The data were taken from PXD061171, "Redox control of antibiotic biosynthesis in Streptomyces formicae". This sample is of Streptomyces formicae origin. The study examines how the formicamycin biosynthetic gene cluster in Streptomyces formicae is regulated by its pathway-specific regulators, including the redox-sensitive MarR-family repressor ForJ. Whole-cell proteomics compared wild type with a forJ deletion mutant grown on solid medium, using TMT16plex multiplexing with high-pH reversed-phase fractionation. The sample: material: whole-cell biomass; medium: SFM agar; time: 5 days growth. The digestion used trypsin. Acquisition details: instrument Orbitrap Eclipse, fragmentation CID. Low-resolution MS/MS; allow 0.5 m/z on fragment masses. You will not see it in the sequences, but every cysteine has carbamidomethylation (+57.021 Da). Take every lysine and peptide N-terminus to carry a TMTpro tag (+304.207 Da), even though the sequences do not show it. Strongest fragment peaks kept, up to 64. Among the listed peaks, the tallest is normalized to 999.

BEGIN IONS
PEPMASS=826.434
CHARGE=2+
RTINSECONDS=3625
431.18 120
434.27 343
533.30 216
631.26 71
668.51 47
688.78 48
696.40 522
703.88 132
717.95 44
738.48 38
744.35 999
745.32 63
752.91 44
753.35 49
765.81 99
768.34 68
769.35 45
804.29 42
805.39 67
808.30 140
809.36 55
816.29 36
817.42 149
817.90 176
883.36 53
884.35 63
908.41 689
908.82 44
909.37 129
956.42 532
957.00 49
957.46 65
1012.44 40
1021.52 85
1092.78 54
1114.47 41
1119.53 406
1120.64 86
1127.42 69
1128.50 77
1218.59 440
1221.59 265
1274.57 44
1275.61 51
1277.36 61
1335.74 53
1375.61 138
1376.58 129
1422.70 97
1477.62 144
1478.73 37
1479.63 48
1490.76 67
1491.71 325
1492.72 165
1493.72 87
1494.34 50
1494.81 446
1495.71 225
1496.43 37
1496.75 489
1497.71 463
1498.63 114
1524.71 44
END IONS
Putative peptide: EVYPDLAENAAR (99%)
PTMs: only the fixed ones; Molecular formula: C66[13C]7H115N17[15N]2O24; Theoretical neutral mass: 1650.8538 Da; Share of listed intensity explained: 52%; Cleavages seen: 8 of 11; Source protein: Transcriptional regulator, TetR family (KY5_2915c, A0A291Q8Y3); Residues: 140-151; Species: Streptomyces formicae; Stretches of unproven order: P4-D5, A7-E8
Interpreted peaks: 431.18 = y4, 631.26 = y6, 744.35 = y7, 956.42 = y9, 1119.53 = y10, 1218.59 = y11, 434.27 = b1, 533.30 = b2, 696.40 = b3, 908.41 = b5, 1021.52 = b6, 1221.59 = b8, 1335.74 = b9, 1477.62 = b11, 668.51 = a3, 817.42 = prec-H2O 2+, 745.32 = y7 M+1, 1120.64 = y10 M+1, 1478.73 = b11 M+1